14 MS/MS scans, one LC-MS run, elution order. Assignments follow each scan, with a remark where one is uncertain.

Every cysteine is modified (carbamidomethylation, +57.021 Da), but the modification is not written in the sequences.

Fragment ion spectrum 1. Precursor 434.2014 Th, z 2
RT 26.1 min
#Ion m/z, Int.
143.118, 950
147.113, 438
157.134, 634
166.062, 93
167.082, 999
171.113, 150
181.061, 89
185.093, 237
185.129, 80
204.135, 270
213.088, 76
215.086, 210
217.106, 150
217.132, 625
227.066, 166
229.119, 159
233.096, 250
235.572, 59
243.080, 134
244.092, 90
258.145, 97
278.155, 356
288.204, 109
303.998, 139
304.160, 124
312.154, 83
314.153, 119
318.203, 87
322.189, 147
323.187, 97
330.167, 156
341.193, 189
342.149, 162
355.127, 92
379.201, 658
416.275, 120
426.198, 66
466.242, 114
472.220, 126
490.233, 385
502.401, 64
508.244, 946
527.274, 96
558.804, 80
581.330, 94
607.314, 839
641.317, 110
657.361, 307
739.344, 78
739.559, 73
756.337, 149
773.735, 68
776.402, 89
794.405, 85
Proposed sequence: EMVETMK
Estimated probability: 90%
Modified residues: none
Molecular formula: C35H62N8O13S2
Monoisotopic mass: 866.3878 Da
Share of listed intensity explained: 37%
Bond coverage: 5 of 6
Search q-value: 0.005
Taxon: Danio rerio
Matched peaks:
- 147.11: y1
- 233.10: a2
- 243.08: b2-18
- 278.16: y2
- 304.16: y5(2+)
- 312.15: internal VET-18
- 330.17: internal VET
- 342.15: b3-18
- 379.20: y3
- 490.23: y4-18
- 508.24: y4
- 607.31: y5

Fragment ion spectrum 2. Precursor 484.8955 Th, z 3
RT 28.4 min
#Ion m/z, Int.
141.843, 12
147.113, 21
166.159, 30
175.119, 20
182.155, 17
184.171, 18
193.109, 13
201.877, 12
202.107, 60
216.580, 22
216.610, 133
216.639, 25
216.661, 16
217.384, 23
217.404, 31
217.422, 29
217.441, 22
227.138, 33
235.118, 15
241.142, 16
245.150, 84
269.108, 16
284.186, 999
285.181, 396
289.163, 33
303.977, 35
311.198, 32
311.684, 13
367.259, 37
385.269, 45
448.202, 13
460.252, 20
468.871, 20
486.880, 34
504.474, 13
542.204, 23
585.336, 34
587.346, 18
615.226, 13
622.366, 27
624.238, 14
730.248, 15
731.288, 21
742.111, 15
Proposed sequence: HMADSMGTPHLQK
Estimated probability: 90%
Modified residues: none
Molecular formula: C60H97N19O19S2
Monoisotopic mass: 1451.6650 Da
Share of listed intensity explained: 4%
Bond coverage: 4 of 12
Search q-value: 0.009
Taxon: Danio rerio
Matched peaks:
- 147.11: y1
- 269.11: b2
- 311.68: y5(2+)
- 542.20: b5
- 622.37: y5

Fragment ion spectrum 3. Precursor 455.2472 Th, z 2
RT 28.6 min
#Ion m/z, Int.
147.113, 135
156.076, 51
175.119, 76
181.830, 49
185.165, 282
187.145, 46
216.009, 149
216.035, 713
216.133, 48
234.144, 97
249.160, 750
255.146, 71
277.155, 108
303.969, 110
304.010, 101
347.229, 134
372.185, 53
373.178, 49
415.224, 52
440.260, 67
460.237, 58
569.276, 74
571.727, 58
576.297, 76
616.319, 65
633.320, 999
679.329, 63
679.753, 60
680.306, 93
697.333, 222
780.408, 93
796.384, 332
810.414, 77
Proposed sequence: VLQM[Oxidation]QFK
Estimated probability: 95%
Modified residues: oxidation on M4
Molecular formula: C41H68N10O11S
Monoisotopic mass: 908.4790 Da
Share of listed intensity explained: 20%
Bond coverage: 5 of 6
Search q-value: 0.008
Taxon: Danio rerio
Matched peaks:
- 147.11: y1
- 185.17: a2
- 277.16: y2-17
- 569.28: y4
- 616.32: b5
- 680.31: y5-17
- 697.33: y5
- 810.41: y6

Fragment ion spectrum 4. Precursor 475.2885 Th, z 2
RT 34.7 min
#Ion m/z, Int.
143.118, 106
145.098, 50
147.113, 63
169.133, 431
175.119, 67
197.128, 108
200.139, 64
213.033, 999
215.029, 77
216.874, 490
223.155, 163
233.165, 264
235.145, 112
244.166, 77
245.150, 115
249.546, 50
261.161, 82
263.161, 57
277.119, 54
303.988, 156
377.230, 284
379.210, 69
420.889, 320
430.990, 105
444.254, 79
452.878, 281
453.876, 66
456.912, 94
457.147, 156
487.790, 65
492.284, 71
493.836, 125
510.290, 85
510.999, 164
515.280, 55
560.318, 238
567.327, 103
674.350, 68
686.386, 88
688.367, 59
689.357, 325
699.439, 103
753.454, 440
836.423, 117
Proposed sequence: no confident match

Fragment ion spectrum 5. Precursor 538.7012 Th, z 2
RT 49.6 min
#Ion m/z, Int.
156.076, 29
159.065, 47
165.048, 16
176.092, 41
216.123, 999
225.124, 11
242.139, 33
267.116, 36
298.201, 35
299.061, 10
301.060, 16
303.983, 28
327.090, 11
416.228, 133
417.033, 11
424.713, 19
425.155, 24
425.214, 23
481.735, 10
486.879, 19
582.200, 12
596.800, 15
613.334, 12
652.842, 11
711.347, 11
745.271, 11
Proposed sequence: unidentified

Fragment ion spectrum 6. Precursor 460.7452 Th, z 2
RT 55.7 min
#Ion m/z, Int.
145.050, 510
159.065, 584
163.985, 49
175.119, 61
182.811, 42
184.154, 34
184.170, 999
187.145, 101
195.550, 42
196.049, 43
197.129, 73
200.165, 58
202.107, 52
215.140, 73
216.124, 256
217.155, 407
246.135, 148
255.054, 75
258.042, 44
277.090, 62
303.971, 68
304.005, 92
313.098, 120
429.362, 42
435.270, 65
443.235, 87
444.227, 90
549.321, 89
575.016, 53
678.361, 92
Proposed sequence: ELENFIR
Estimated probability: 80%
Matched peaks:
- 175.12: y1
- 215.14: a2
- 435.27: y3
- 549.32: y4
- 678.36: y5

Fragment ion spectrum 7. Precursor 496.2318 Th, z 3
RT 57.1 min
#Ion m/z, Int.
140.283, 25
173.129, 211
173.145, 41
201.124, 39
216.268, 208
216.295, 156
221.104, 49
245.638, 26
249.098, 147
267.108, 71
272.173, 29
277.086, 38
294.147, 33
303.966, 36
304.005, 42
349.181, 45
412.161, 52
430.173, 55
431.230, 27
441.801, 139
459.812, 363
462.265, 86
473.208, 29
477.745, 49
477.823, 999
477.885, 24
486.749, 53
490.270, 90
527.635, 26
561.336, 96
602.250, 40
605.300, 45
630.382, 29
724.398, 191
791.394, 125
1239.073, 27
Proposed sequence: ETIM[Oxidation]EYVDPVM[Oxidation]K
Estimated probability: 90%
Modified residues: oxidation on M4 and oxidation on M11
Molecular formula: C64H103N13O23S2
Monoisotopic mass: 1485.6731 Da
Share of listed intensity explained: 7%
Bond coverage: 3 of 11
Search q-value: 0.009
Taxon: Danio rerio
Matched peaks:
- 245.64: y4(2+)
- 294.15: y2
- 473.21: b4-18
- 490.27: y4
- 602.25: b5-18
- 605.30: y5

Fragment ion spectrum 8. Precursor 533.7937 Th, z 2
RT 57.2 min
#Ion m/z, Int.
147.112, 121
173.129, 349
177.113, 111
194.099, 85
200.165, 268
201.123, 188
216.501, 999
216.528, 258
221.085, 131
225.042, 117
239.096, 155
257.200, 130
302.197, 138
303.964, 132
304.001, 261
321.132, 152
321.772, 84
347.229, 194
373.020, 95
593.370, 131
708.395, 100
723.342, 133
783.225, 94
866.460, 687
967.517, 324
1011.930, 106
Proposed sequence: VTGTDFVSLK
Estimated probability: 95%
Modified residues: none
Molecular formula: C48H79N11O16
Monoisotopic mass: 1065.5706 Da
Share of listed intensity explained: 38%
Bond coverage: 6 of 9
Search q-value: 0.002
Taxon: Danio rerio
Matched peaks:
- 147.11: y1
- 173.13: a2
- 201.12: b2
- 347.23: y3
- 593.37: y5
- 708.40: y6
- 866.46: y8
- 967.52: y9

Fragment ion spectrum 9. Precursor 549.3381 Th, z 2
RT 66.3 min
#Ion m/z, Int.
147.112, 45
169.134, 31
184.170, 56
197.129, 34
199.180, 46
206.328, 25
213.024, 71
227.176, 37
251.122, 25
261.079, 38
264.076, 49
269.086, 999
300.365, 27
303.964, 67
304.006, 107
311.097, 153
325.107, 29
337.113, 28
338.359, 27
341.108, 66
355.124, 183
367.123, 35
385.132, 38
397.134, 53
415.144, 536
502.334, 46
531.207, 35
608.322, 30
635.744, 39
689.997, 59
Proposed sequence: no confident match

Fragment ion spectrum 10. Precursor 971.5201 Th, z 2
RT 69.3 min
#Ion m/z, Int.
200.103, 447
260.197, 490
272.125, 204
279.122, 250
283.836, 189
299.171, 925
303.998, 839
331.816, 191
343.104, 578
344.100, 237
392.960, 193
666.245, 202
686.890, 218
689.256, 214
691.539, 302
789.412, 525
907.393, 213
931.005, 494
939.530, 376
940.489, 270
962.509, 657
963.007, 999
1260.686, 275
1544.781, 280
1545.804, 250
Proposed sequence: QAVVGDINIDKPGM[Oxidation]IDLK
Estimated probability: 90%
Modified residues: oxidation on M14
Molecular formula: C84H144N22O28S
Monoisotopic mass: 1941.0241 Da
Share of listed intensity explained: 48%
Bond coverage: 6 of 17
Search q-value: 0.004
Taxon: Danio rerio
Matched peaks:
- 200.10: b2
- 260.20: y2
- 272.13: internal VGD
- 299.17: b3
- 686.89: y12(2+)
- 789.41: y7
- 962.51: p-18(2+)
- 963.01: p-17(2+)
- 1544.78: y14

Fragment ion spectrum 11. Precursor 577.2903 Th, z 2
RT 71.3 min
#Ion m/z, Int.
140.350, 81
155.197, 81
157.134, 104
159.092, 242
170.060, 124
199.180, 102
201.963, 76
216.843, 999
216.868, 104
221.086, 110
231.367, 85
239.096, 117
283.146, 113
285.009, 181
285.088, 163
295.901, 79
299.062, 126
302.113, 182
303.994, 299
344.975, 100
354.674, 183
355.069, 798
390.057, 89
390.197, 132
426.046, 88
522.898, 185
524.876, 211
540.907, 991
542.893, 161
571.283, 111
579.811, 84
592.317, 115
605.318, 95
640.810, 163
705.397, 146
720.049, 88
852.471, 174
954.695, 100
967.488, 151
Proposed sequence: WDFIVM[Oxidation]QAK
Estimated probability: 90%
Modified residues: oxidation on M6
Molecular formula: C54H80N12O14S
Monoisotopic mass: 1152.5638 Da
Share of listed intensity explained: 13%
Bond coverage: 4 of 8
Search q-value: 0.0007
Matched peaks:
- 159.09: imm(W)
- 302.11: b2
- 592.32: y5
- 705.40: y6
- 852.47: y7
- 967.49: y8

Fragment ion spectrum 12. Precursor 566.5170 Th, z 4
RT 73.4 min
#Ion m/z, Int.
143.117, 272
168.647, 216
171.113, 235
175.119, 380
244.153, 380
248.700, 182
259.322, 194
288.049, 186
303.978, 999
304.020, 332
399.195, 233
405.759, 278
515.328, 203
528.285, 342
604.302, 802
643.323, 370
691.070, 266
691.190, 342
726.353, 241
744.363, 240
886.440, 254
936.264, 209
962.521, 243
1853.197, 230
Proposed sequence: no confident match

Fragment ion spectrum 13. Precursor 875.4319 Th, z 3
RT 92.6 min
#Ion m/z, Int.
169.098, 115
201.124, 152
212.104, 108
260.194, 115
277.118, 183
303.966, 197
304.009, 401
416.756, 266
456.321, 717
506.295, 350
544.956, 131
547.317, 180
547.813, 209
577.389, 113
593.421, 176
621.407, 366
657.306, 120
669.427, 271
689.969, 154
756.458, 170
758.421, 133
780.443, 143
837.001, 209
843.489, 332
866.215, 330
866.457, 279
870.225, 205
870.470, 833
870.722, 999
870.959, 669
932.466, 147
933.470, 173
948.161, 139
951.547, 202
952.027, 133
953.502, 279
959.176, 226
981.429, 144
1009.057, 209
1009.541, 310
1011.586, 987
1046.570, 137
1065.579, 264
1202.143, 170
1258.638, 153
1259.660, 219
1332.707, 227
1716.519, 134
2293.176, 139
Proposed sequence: VEPYSSTAMIEFEEPASSGGVPVLK
Estimated probability: 90%
Modified residues: none
Molecular formula: C117H182N26O40S
Monoisotopic mass: 2623.2727 Da
Share of listed intensity explained: 24%
Bond coverage: 6 of 24
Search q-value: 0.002
Taxon: Danio rerio
Matched peaks:
- 201.12: a2
- 260.19: y2
- 456.32: y4
- 506.30: y11(2+)
- 669.43: y7
- 756.46: y8
- 843.49: y9
- 1011.59: y11

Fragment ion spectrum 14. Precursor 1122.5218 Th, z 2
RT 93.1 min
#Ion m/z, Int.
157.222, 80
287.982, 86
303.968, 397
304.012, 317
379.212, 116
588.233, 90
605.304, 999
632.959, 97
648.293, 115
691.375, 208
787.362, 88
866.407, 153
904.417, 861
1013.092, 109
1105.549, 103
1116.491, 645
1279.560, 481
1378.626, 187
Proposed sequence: AIGFGSDAFVYPDPSDPEFGR
Estimated probability: 90%
Modified residues: none
Molecular formula: C103H142N24O33
Monoisotopic mass: 2243.0171 Da
Share of listed intensity explained: 69%
Bond coverage: 7 of 20
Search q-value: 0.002
Taxon: Danio rerio
Matched peaks:
- 379.21: y3
- 605.30: y5
- 648.29: b7
- 866.41: b9
- 904.42: y8
- 1116.49: y10
- 1279.56: y11
- 1378.63: y12

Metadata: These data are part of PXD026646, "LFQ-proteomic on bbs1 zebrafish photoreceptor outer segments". Organism(s): Danio rerio. Sample conditions: material: photoreceptor outer segments (retina); genotype: wild type sibling; time: adult, 5 months; extract: sucrose gradient enriched outer segments. For digestion, trypsin was used. For these measurements the instrument was Q Exactive HF and fragmentation was done by HCD.